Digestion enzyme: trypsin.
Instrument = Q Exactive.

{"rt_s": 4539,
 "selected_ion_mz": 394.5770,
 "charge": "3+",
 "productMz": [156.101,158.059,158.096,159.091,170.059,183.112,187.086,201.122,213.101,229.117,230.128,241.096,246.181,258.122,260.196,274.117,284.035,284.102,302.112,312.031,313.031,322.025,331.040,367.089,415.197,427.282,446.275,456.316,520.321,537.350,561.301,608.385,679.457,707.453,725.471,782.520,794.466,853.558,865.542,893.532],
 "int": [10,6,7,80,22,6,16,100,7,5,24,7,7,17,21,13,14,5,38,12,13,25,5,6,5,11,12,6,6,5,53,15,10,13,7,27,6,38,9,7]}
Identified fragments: 246.18 = y2 +VK, 456.32 = y4 +PL, 782.52 = y7 +GLR, 853.56 = y8 +A, 427.28 = y8^2, 520.32 = y9^2 +W, 159.09 = imm(W)
Assignment: AAWAGLRPLVK
Match confidence: very strong
Lower-ranked matches: none
Modifications: none | Calculated mass: 1180.7081 Da | Error: +0.9 ppm | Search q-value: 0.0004